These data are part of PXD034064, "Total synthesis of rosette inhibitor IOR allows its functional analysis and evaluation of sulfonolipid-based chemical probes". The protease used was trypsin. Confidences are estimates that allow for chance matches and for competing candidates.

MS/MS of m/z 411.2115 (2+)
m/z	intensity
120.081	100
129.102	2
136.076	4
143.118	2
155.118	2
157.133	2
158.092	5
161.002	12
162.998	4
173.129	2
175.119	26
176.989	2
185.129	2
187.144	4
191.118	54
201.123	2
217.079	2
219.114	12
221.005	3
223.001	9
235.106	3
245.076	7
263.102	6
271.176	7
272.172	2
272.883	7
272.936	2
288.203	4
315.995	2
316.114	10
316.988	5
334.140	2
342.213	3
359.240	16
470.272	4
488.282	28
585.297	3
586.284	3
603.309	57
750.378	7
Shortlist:
- AFDEALR [almost certain, 99%]
Mods: none
Monoisotopic mass: 820.4079 Da
Precursor mass error: +0.6 ppm
Share of listed intensity explained: 84%
Bonds covered: 6 of 6
From protein: Pre-mRNA-splicing factor SYF1 (PTSG_07671, F2UHF7)
Location: 119-125
Order not fixed by the main ion series: none
Annotation:
y(1)+	175.119
y(2)+	288.203
y(3)+	359.240
y(4)+	488.282
y(5)+	603.309
y(6)+	750.378
b(2)+	219.114
b(3)+	334.140
y(1)-NH3+	158.092
y(2)-NH3+	271.176
y(3)-NH3+	342.213
y(4)-H2O+	470.272
y(5)-H2O+	585.297
y(5)-NH3+	586.284
a(2)+	191.118
int AL-CO	157.133
int AL	185.129
int FD-CO	235.106
int DE	245.076
int FD	263.102
int DEA	316.114
imm. F	120.081